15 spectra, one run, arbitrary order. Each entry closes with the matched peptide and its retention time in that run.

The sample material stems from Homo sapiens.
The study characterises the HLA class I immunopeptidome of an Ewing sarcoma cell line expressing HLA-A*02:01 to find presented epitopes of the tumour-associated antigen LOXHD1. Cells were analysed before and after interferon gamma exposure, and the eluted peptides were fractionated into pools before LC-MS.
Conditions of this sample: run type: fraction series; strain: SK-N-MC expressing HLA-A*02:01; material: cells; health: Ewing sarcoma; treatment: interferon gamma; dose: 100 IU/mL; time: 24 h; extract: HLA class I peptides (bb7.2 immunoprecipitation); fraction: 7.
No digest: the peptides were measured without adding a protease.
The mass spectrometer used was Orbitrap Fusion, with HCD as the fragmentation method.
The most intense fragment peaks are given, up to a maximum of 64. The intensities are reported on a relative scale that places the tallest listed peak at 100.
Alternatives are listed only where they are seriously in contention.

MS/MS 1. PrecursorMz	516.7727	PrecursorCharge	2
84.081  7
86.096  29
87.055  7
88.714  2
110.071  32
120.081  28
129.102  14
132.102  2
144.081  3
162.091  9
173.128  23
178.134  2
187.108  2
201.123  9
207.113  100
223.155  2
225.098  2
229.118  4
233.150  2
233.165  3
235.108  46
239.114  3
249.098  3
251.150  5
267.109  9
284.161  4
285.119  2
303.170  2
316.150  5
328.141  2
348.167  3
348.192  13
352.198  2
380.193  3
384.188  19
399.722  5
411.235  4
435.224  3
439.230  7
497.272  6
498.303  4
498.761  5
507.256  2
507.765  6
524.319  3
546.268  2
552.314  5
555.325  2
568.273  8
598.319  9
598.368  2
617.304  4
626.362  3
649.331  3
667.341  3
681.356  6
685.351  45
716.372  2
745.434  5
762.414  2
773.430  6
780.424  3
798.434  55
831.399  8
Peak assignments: 384.188 -> y3 +HEV, 497.272 -> y4 +L, 598.319 -> y5 +T, 685.351 -> y6 +S, 798.434 -> y7 +L, 399.722 -> y7++, 235.108 -> b2 +SF, 348.192 -> b3 +L, 435.224 -> b4 +S, 229.118 -> y2-H2O, 667.341 -> y6-H2O, 780.424 -> y7-H2O, 207.113 -> a2, 507.765 -> p-H2O++, 173.128 -> int. LS-CO, 201.123 -> int. LS, 223.155 -> int. LH-CO, 239.114 -> int. HE-CO, 249.098 -> int. HE-H2O, 251.150 -> int. LH, 267.109 -> int. HE, 352.198 -> int. TLH, 380.193 -> int. LHE, 439.230 -> int. STLH, 86.096 -> immonium L/I, 110.071 -> immonium H, 120.081 -> immonium F
Suggested sequence: SFLSTLHEV
Confidence: 99%
Looks chimeric with: RLLDGAFKL (2+, m/z 516.81): 132.102 -> y1, 498.303 -> b4, 555.325 -> b5, 626.362 -> b6, 773.430 -> b7
Retention time: 71.5 min

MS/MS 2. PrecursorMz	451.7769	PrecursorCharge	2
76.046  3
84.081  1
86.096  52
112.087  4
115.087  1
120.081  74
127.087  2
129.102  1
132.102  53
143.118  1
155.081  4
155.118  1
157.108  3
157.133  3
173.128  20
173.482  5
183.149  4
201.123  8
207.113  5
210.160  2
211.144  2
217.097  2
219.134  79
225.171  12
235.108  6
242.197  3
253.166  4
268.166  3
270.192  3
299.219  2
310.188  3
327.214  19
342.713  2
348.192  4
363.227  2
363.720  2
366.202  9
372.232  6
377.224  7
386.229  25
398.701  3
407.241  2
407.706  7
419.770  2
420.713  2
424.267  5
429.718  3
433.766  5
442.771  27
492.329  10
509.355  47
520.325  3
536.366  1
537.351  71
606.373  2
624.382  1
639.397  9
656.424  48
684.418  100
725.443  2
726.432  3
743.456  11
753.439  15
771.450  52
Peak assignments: 132.102 -> y1 +L, 219.134 -> y2 +S, 366.202 -> y3 +F, 270.192 -> b2 +RL, 327.214 -> b3 +G, 424.267 -> b4 +P, 537.351 -> b5 +L, 684.418 -> b6 +F, 342.713 -> b6++, 771.450 -> b7 +S, 386.229 -> b7++, 201.123 -> y2-H2O, 348.192 -> y3-H2O, 253.166 -> b2-NH3, 310.188 -> b3-NH3, 407.241 -> b4-NH3, 520.325 -> b5-NH3, 753.439 -> b7-H2O, 377.224 -> b7-H2O++, 242.197 -> a2, 299.219 -> a3, 509.355 -> a5, 656.424 -> a6, 743.456 -> a7, 442.771 -> p-H2O++, 127.087 -> int. GP-CO, 155.081 -> int. GP, 183.149 -> int. PL-CO, 207.113 -> int. FS-CO, 211.144 -> int. PL, 217.097 -> int. FS-H2O, 235.108 -> int. FS, 268.166 -> int. LGP, 86.096 -> immonium L/I, 112.087 -> immonium R-NH3, 120.081 -> immonium F
Suggested sequence: RLGPLFSL
Confidence: 99%
Retention time: 84.8 min

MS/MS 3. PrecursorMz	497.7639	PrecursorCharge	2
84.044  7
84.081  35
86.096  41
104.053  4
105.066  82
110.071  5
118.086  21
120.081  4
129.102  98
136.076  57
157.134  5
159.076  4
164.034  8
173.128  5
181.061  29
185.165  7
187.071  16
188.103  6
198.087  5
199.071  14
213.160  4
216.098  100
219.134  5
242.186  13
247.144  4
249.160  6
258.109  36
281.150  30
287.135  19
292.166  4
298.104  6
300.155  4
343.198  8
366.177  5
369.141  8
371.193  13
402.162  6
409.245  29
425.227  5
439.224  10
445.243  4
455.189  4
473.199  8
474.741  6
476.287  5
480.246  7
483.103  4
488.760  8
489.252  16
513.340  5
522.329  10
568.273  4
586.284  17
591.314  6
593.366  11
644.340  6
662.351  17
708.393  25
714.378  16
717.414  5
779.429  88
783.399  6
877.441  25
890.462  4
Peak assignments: 118.086 -> y1 +V, 281.150 -> y2 +Y, 409.245 -> y3 +K, 522.329 -> y4 +L, 593.366 -> y5 +A, 708.393 -> y6 +D, 779.429 -> y7 +A, 216.098 -> b2 +SQ, 287.135 -> b3 +A, 402.162 -> b4 +D, 473.199 -> b5 +A, 586.284 -> b6 +L, 714.378 -> b7 +K, 877.441 -> b8 +Y, 439.224 -> b8++, 890.462 -> y8-NH3, 445.243 -> y8-H2O++, 198.087 -> b2-H2O, 199.071 -> b2-NH3, 455.189 -> b5-H2O, 568.273 -> b6-H2O, 188.103 -> a2, 488.760 -> p-H2O++, 489.252 -> p-NH3++, 159.076 -> int. AD-CO, 187.071 -> int. AD, 242.186 -> int. LK, 258.109 -> int. ADA, 292.166 -> int. KY, 300.155 -> int. DAL, 371.193 -> int. ADAL, 476.287 -> int. ALKY, 84.044 -> immonium Q-NH3, 84.081 -> immonium K-NH3, 86.096 -> immonium L/I, 136.076 -> immonium Y
Suggested sequence: SQADALKYV
Confidence: 99%
Retention time: 51.9 min

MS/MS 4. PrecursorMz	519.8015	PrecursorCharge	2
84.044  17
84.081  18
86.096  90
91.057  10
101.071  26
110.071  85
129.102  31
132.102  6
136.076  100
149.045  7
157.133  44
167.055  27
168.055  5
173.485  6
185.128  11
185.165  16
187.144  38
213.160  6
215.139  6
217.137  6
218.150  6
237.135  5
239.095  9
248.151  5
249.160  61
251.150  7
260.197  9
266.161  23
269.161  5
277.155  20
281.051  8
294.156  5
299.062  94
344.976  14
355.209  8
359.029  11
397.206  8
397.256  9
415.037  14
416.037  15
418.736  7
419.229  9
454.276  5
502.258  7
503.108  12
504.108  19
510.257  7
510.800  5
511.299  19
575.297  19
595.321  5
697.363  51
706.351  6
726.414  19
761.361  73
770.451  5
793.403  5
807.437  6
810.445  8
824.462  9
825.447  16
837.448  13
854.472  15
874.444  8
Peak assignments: 132.102 -> y1 +L, 260.197 -> y2 +K, 397.256 -> y3 +H, 726.414 -> y6 +SEL, 854.472 -> y7 +Q, 185.128 -> b2 +AL, 837.448 -> y7-NH3, 418.736 -> y7-H2O++, 419.229 -> y7-NH3++, 157.133 -> a2, 510.800 -> p-H2O++, 84.044 -> immonium E-H2O, 84.081 -> immonium K-NH3, 86.096 -> immonium L/I, 101.071 -> immonium Q, 110.071 -> immonium H
Suggested sequence: ALQSELHKL
Confidence: 98%
Retention time: 38.8 min

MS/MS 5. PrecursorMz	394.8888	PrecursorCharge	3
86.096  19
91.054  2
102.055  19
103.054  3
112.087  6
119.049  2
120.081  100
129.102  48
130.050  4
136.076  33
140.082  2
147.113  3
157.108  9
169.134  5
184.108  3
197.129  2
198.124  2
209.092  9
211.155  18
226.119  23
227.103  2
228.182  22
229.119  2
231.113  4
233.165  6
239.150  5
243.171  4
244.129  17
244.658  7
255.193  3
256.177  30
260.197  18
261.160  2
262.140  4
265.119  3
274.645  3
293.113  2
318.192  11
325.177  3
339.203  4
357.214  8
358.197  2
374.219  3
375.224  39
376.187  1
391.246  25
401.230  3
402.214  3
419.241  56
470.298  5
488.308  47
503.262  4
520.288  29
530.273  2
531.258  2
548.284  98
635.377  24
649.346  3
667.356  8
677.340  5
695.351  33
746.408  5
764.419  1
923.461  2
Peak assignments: 260.197 -> y2 +KL, 375.224 -> y3 +D, 488.308 -> y4 +L, 244.658 -> y4++, 635.377 -> y5 +F, 318.192 -> y5++, 764.419 -> y6 +E, 256.177 -> b2 +RV, 419.241 -> b3 +Y, 548.284 -> b4 +E, 274.645 -> b4++, 695.351 -> b5 +F, 923.461 -> b7 +LD, 243.171 -> y2-NH3, 357.214 -> y3-H2O, 358.197 -> y3-NH3, 470.298 -> y4-H2O, 746.408 -> y6-H2O, 239.150 -> b2-NH3, 120.081 -> b2-NH3++, 401.230 -> b3-H2O, 402.214 -> b3-NH3, 530.273 -> b4-H2O, 531.258 -> b4-NH3, 677.340 -> b5-H2O, 228.182 -> a2, 391.246 -> a3, 520.288 -> a4, 667.356 -> a5, 229.119 -> int. LD, 233.165 -> int. FL-CO, 244.129 -> int. DK, 261.160 -> int. FL, 265.119 -> int. YE-CO, 293.113 -> int. YE, 376.187 -> int. FLD, 86.096 -> immonium L/I, 102.055 -> immonium E, 112.087 -> immonium R-NH3, 136.076 -> immonium Y
Suggested sequence: RVYEFLDKL
Confidence: 99%
Retention time: 69.1 min

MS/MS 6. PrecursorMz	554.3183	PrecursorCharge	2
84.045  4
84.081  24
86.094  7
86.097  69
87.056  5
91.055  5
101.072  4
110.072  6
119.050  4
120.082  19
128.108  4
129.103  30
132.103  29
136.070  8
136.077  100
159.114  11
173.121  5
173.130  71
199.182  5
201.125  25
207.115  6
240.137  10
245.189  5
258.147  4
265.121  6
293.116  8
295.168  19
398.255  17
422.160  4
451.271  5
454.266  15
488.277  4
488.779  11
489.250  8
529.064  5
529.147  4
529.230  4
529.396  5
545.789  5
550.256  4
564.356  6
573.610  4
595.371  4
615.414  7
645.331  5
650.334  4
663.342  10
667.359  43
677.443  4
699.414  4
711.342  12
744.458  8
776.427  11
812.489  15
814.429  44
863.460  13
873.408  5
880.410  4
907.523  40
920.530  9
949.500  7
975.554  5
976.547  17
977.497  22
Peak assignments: 132.103 -> y1 +L, 245.189 -> y2 +L, 615.414 -> y5 +EKL, 744.458 -> y6 +E, 907.523 -> y7 +Y, 454.266 -> y7++, 201.125 -> b2 +SI, 863.460 -> b7, 976.547 -> b8 +L, 488.779 -> b8++, 173.130 -> a2, 240.137 -> int. EK-H2O, 258.147 -> int. EK, 265.121 -> int. YE-CO, 293.116 -> int. YE, 422.160 -> int. YEE, 550.256 -> int. YEEK, 84.045 -> immonium E-H2O, 84.081 -> immonium K-NH3, 86.097 -> immonium L/I, 136.077 -> immonium Y
Suggested sequence: SIYEEKLLL
Confidence: 98%
Retention time: 74.2 min

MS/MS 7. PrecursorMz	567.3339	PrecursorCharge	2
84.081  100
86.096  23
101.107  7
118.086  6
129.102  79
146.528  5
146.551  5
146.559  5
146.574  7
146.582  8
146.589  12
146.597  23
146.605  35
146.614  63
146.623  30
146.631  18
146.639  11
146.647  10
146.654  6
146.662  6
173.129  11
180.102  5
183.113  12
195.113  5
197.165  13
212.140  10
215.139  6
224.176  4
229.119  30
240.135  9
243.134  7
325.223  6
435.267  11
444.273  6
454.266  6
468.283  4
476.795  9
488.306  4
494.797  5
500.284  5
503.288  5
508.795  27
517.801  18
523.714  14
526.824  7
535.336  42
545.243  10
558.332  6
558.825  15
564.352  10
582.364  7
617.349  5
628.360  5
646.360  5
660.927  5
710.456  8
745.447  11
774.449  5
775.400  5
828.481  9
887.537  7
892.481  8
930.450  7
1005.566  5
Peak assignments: 118.086 -> y1 +V, 488.306 -> y4 +KLE, 617.349 -> y5 +E, 745.447 -> y6 +K, 892.481 -> y7 +M[+15.9949], 1005.566 -> y8 +L, 503.288 -> y8++, 646.360 -> b5, 774.449 -> b6 +K, 887.537 -> b7 +L, 444.273 -> b7++, 508.795 -> b8++ +E, 229.119 -> y2-H2O, 828.481 -> y7-CH4SO, 224.176 -> b2-H2O, 325.223 -> b3-CH4SO, 582.364 -> b5-CH4SO, 710.456 -> b6-CH4SO, 435.267 -> b7-H2O++, 101.107 -> a1, 535.336 -> p-CH4SO++, 558.332 -> p-H2O++, 558.825 -> p-NH3++, 84.081 -> immonium K-NH3, 86.096 -> immonium L/I
Suggested sequence: KLM[+15.9949]KEKLEV
Confidence: 99%
Retention time: 27.9 min

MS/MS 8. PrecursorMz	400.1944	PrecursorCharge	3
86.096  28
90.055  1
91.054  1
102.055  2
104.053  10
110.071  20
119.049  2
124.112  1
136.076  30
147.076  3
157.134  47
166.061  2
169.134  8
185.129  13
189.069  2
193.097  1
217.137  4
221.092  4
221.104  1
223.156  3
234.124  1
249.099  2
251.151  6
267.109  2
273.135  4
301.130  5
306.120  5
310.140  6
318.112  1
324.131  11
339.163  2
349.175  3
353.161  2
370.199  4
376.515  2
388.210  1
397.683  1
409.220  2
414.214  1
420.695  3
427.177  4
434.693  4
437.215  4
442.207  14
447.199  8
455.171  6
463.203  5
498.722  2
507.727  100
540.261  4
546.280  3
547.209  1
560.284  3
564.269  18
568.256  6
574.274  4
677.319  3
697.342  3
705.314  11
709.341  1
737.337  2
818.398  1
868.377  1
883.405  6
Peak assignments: 90.055 -> y1 +A, 147.076 -> y2 +G, 310.140 -> y3 +Y, 447.199 -> y4 +H, 560.284 -> y5 +I, 697.342 -> y6 +H, 349.175 -> y6++, 883.405 -> y8 +GE, 442.207 -> y8++, 507.727 -> y9++ +M, 564.269 -> y10++ +L, 376.515 -> y10+++, 185.129 -> b2 +AL, 498.722 -> y9-H2O++, 157.134 -> a2, 189.069 -> int. MG, 193.097 -> int. YG-CO, 221.092 -> int. YG, 223.156 -> int. HI-CO, 249.099 -> int. EH-H2O, 251.151 -> int. HI, 267.109 -> int. EH, 273.135 -> int. HY-CO, 301.130 -> int. HY, 306.120 -> int. GEH-H2O, 318.112 -> int. MGE, 324.131 -> int. GEH, 388.210 -> int. HIH, 414.214 -> int. IHY, 437.215 -> int. GEHI, 455.171 -> int. MGEH, 86.096 -> immonium L/I, 102.055 -> immonium E, 104.053 -> immonium M, 110.071 -> immonium H, 136.076 -> immonium Y
Suggested sequence: ALMGEHIHYGA
Confidence: 99%
Retention time: 43.1 min

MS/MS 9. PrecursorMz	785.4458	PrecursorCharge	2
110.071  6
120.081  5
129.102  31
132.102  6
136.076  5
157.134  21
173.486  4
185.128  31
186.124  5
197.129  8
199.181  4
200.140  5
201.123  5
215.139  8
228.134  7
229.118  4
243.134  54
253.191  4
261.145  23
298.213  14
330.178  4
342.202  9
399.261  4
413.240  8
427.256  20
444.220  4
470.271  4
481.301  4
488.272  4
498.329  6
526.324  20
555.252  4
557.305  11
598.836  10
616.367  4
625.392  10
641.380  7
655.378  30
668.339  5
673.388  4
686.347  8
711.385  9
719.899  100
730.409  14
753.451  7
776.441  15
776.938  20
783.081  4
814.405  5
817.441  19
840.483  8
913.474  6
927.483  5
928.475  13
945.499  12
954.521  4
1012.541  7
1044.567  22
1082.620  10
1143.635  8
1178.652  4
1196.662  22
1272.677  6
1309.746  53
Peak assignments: 132.102 -> y1 +L, 261.145 -> y2 +E, 488.272 -> y4 +NI, 616.367 -> y5 +K, 673.388 -> y6 +G, 730.409 -> y7 +G, 817.441 -> y8 +S, 945.499 -> y9 +Q, 1044.567 -> y10 +V, 1143.635 -> y11 +V, 1272.677 -> y12 +E, 185.128 -> b2 +AL, 298.213 -> b3 +L, 427.256 -> b4 +E, 526.324 -> b5 +V, 625.392 -> b6 +V, 753.451 -> b7 +Q, 840.483 -> b8 +S, 954.521 -> b10 +GG, 1082.620 -> b11 +K, 1196.662 -> b12 +N, 598.836 -> b12++, 1309.746 -> b13 +I, 655.378 -> b13++, 719.899 -> b14++ +E, 243.134 -> y2-H2O, 927.483 -> y9-H2O, 928.475 -> y9-NH3, 1178.652 -> b12-H2O, 711.385 -> b14-NH3++, 157.134 -> a2, 399.261 -> a4, 498.329 -> a5, 776.441 -> p-H2O++, 776.938 -> p-NH3++, 186.124 -> int. GK, 200.140 -> int. VQ-CO, 201.123 -> int. EV-CO, 228.134 -> int. VQ, 229.118 -> int. EV, 330.178 -> int. SGGK, 342.202 -> int. LEV
Suggested sequence: ALLEVVQSGGKNIEL
Confidence: 99%
Retention time: 79.6 min

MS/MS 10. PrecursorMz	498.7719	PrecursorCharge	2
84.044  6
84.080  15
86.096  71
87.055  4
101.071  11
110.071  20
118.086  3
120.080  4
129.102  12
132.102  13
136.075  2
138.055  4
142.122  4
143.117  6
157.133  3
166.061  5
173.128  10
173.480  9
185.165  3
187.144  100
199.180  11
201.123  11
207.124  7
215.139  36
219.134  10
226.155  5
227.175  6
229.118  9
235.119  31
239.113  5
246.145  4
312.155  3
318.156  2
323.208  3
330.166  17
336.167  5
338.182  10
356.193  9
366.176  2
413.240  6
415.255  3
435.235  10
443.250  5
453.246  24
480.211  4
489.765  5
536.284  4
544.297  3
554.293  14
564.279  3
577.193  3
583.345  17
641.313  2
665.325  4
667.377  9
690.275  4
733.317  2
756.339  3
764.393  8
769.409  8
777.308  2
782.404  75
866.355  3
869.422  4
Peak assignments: 118.086 -> y1 +V, 219.134 -> y2 +T, 356.193 -> y3 +H, 453.246 -> y4 +P, 554.293 -> y5 +T, 667.377 -> y6 +I, 782.404 -> y7 +D, 215.139 -> b2 +TL, 330.166 -> b3 +D, 443.250 -> b4 +I, 544.297 -> b5 +T, 201.123 -> y2-H2O, 338.182 -> y3-H2O, 435.235 -> y4-H2O, 536.284 -> y5-H2O, 764.393 -> y7-H2O, 312.155 -> b3-H2O, 187.144 -> a2, 415.255 -> a4, 489.765 -> p-H2O++, 207.124 -> int. PH-CO, 229.118 -> int. LD, 235.119 -> int. PH, 239.113 -> int. HT, 318.156 -> int. TPH-H2O, 336.167 -> int. TPH, 86.096 -> immonium L/I, 110.071 -> immonium H
Suggested sequence: TLDITPHTV
Confidence: 99%
Retention time: 52.8 min

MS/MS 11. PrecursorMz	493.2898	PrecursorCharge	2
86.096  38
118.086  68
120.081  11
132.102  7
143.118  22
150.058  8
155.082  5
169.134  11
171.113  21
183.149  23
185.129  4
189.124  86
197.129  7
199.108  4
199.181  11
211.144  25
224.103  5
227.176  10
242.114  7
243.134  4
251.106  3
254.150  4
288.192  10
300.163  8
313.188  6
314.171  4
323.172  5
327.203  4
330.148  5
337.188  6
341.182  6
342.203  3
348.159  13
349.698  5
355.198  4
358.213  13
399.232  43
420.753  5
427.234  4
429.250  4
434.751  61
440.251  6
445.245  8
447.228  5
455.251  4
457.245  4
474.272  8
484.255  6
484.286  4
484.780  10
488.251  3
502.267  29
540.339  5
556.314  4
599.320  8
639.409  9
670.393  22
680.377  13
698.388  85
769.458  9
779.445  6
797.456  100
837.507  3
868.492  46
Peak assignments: 118.086 -> y1 +V, 189.124 -> y2 +A, 288.192 -> y3 +V, 211.144 -> b2 +PL, 358.213 -> b3 +F, 445.245 -> b4 +S, 502.267 -> b5 +G, 599.320 -> b6 +P, 698.388 -> b7 +V, 797.456 -> b8 +V, 868.492 -> b9 +A, 171.113 -> y2-H2O, 427.234 -> b4-H2O, 484.255 -> b5-H2O, 680.377 -> b7-H2O, 779.445 -> b8-H2O, 183.149 -> a2, 474.272 -> a5, 670.393 -> a7, 769.458 -> a8, 484.286 -> p-H2O++, 484.780 -> p-NH3++, 155.082 -> int. GP, 169.134 -> int. PV-CO, 197.129 -> int. PV, 224.103 -> int. SGP-H2O, 242.114 -> int. SGP, 254.150 -> int. GPV, 341.182 -> int. SGPV, 86.096 -> immonium L/I, 120.081 -> immonium F
Suggested sequence: PLFSGPVVAV
Confidence: 99%
Looks chimeric with: ILLAEVPTM (2+, m/z 493.78): 150.058 -> y1, 227.176 -> b2, 251.106 -> y2, 348.159 -> y3, 447.228 -> y4, 540.339 -> b5, 639.409 -> b6, 837.507 -> b8
Retention time: 93.5 min

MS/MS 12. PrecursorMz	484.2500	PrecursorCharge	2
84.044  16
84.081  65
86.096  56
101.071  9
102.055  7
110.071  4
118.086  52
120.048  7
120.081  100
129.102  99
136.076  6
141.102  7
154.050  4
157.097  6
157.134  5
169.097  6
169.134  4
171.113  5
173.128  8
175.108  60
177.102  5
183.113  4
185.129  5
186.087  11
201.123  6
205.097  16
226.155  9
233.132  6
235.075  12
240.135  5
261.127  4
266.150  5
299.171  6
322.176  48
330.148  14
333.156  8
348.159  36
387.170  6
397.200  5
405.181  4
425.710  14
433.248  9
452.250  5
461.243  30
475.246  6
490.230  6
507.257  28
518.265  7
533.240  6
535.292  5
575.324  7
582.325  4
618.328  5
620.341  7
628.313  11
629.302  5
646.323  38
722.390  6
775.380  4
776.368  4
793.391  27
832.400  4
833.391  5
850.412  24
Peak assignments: 118.086 -> y1 +V, 175.108 -> y2 +G, 322.176 -> y3 +F, 507.257 -> y5 +GQ, 620.341 -> y6 +I, 201.123 -> b2 +IS, 348.159 -> b3 +M[+15.9949], 461.243 -> b4 +I, 518.265 -> b5 +G, 646.323 -> b6 +Q, 793.391 -> b7 +F, 850.412 -> b8 +G, 157.097 -> y2-H2O, 490.230 -> y5-NH3, 183.113 -> b2-H2O, 330.148 -> b3-H2O, 582.325 -> b6-CH4SO, 628.313 -> b6-H2O, 629.302 -> b6-NH3, 775.380 -> b7-H2O, 776.368 -> b7-NH3, 832.400 -> b8-H2O, 833.391 -> b8-NH3, 173.128 -> a2, 433.248 -> a4, 618.328 -> a6, 452.250 -> p-CH4SO++, 475.246 -> p-H2O++, 171.113 -> int. IG, 177.102 -> int. FG-CO, 186.087 -> int. GQ, 205.097 -> int. FG, 233.132 -> int. M[+15.9949]I-CO, 235.075 -> int. SM[+15.9949], 261.127 -> int. M[+15.9949]I, 299.171 -> int. IGQ, 333.156 -> int. GQF, 405.181 -> int. SM[+15.9949]IG, 84.044 -> immonium Q-NH3, 86.096 -> immonium L/I, 101.071 -> immonium Q, 120.081 -> immonium F
Suggested sequence: ISM[+15.9949]IGQFGV
Confidence: 99%
Retention time: 75.4 min

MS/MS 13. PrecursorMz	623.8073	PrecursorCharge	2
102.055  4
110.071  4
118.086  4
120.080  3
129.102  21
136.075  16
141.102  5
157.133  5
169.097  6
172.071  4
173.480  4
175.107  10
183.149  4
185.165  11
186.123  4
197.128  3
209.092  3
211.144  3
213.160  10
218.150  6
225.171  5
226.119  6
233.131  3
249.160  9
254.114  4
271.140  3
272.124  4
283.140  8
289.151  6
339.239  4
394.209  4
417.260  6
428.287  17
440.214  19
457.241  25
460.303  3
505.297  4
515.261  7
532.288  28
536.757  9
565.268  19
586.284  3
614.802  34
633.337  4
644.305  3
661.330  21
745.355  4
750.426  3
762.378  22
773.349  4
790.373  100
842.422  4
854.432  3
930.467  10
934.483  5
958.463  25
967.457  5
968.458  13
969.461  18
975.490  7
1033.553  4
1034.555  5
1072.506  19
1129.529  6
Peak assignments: 118.086 -> y1 +V, 175.107 -> y2 +G, 289.151 -> y3 +N, 457.241 -> y5 +PA, 586.284 -> y6 +E, 417.260 -> b3 +RIF, 532.288 -> b4 +D, 661.330 -> b5 +E, 790.373 -> b6 +E, 958.463 -> b8 +PA, 1072.506 -> b9 +N, 536.757 -> b9++, 1129.529 -> b10 +G, 565.268 -> b10++, 271.140 -> y3-H2O, 272.124 -> y3-NH3, 440.214 -> y5-NH3, 515.261 -> b4-NH3, 644.305 -> b5-NH3, 773.349 -> b6-NH3, 633.337 -> a5, 762.378 -> a6, 930.467 -> a8, 614.802 -> p-H2O++, 141.102 -> int. PA-CO, 169.097 -> int. PA, 172.071 -> int. NG, 283.140 -> int. PAN, 102.055 -> immonium E, 120.080 -> immonium F
Suggested sequence: RIFDEEPANGV
Confidence: 99%
Retention time: 54.4 min

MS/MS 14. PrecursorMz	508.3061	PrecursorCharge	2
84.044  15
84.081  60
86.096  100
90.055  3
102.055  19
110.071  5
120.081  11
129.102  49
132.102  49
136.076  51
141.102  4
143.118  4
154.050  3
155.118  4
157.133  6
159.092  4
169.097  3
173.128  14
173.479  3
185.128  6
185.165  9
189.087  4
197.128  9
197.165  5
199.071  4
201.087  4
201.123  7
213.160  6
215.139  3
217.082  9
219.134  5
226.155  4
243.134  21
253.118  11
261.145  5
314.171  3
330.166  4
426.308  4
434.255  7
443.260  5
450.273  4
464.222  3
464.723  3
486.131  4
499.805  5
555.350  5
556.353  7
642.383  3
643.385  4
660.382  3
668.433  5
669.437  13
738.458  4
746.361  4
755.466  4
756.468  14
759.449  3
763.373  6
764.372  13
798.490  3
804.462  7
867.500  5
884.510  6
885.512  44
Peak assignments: 132.102 -> y1 +L, 261.145 -> y2 +E, 426.308 -> b4, 555.350 -> b5 +E, 668.433 -> b6 +L, 755.466 -> b7 +S, 884.510 -> b8 +E, 243.134 -> y2-H2O, 330.166 -> y3-H2O, 314.171 -> int. ALE, 84.044 -> immonium E-H2O, 84.081 -> immonium K-NH3, 86.096 -> immonium L/I, 102.055 -> immonium E
Suggested sequence: KIALELSEL
Confidence: 99%
Retention time: 76.2 min

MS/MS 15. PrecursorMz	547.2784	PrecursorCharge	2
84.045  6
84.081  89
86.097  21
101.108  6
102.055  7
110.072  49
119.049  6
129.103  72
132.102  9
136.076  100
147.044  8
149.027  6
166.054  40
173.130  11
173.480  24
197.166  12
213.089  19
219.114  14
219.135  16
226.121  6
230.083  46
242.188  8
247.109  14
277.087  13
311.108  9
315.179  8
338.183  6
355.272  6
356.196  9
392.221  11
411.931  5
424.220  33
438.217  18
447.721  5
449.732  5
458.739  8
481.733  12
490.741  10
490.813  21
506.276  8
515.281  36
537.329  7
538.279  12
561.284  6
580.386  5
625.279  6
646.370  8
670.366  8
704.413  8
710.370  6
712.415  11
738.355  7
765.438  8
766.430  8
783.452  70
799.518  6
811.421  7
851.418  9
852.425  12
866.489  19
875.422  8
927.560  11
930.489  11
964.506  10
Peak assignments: 132.102 -> y1 +L, 219.135 -> y2 +S, 356.196 -> y3 +H, 712.415 -> y6 +SRL, 783.452 -> y7 +A, 930.489 -> y8 +M[+15.9949], 311.108 -> b2 +YM[+15.9949], 625.279 -> b5 +ASR, 875.422 -> b7 +LH, 438.217 -> b7++, 481.733 -> b8++ +S, 338.183 -> y3-H2O, 765.438 -> y7-H2O, 766.430 -> y7-NH3, 866.489 -> y8-CH4SO, 247.109 -> b2-CH4SO, 561.284 -> b5-CH4SO, 811.421 -> b7-CH4SO, 515.281 -> p-CH4SO++, 538.279 -> p-H2O++, 315.179 -> int. ASR, 86.097 -> immonium L/I, 110.072 -> immonium H, 136.076 -> immonium Y
Suggested sequence: YM[+15.9949]ASRLHSL
Confidence: 99%
Looks chimeric with: KLIKDVTEM[+15.9949] (2+, m/z 546.80): 166.054 -> y1, 242.188 -> b2, 355.272 -> b3, 851.418 -> y7, 927.560 -> b8, 964.506 -> y8
Retention time: 31.8 min